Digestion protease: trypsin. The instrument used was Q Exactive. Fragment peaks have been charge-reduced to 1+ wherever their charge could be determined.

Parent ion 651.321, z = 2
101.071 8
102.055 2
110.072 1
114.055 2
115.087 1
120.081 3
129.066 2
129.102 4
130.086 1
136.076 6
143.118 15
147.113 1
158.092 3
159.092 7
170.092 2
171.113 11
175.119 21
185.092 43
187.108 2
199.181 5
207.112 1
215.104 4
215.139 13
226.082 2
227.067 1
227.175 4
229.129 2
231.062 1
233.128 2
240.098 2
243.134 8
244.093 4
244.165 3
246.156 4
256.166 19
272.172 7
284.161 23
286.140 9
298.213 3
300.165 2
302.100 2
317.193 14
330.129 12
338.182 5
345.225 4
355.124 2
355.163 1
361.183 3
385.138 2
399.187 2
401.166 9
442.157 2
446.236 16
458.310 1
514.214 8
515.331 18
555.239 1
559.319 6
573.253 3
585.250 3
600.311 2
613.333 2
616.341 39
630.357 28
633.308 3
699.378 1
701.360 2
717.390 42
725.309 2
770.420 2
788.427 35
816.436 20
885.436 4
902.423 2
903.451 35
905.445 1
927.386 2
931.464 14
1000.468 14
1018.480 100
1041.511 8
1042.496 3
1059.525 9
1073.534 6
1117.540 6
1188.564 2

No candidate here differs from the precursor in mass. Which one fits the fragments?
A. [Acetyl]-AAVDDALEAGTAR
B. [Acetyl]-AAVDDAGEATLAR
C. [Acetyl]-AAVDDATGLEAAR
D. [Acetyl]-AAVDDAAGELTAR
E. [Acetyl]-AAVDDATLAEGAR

Candidate C.

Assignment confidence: 99%
Ion assignments: 175.12 is y1+; 246.16 is y2+; 317.19 is y3+; 446.24 is y4+; 559.32 is y5+; 616.34 is y6+; 717.39 is y7+; 788.43 is y8+; 903.45 is y9+; 1018.48 is y10+; 1117.54 is y11+; 114.06 is b1+; 185.09 is b2+; 284.16 is b3+; 399.19 is b4+; 514.21 is b5+; 585.25 is b6+; 158.09 is y1-NH3+; 229.13 is y2-NH3+; 300.17 is y3-NH3+; 699.38 is y7-H2O+; 770.42 is y8-H2O+; 885.44 is y9-H2O+; 1000.47 is y10-H2O+; 725.31 is b8-H2O+; 256.17 is a3+; 143.12 is int. AV-CO; 171.11 is int. AV; 187.11 is int. VD-CO; 215.10 is int. VD; 215.14 is int. LE-CO; 231.06 is int. DD; 243.13 is int. LE; 286.14 is int. AVD; 302.10 is int. DDA; 330.13 is int. VDD; 401.17 is int. AVDD; 102.06 is immonium E